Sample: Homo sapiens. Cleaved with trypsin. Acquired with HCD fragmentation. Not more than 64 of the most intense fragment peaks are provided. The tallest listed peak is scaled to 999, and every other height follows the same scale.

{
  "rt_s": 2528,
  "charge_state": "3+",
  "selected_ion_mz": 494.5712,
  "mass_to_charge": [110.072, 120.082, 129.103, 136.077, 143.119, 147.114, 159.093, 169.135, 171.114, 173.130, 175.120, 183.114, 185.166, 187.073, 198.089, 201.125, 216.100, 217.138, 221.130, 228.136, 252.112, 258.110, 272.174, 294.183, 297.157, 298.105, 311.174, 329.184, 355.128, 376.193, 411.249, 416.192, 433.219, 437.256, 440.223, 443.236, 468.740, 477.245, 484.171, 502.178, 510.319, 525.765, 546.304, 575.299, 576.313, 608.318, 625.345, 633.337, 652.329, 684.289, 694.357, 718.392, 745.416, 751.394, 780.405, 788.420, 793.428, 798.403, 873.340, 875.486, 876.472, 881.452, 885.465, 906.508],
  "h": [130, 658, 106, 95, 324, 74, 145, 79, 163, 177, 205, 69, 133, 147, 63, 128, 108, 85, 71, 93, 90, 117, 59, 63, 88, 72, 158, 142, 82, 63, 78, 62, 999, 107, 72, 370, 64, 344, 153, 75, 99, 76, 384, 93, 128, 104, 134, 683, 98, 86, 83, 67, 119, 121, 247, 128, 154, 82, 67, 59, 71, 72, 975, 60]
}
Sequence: EDAGEVTFSLGNSR (prob. 0.99)
Formula: C61H96N18O25
Calculated mass: 1480.6794 Da
Explained intensity: 38%
Neutral mass: 1480.692 Da
Order not fixed by the main ion series: E1-E5, N12-S13
Identified fragments: immonium F (120.082), y1 (175.120), int(AGE) (258.110), b3-H2O (298.105), b4-H2O (355.128), y3 (376.193), y4-NH3 (416.192), y4 (433.219), b5-H2O (484.171), b5 (502.178), y5 (546.304), y6 (633.337), b7-H2O (684.289), y7 (780.405), y8 (881.452)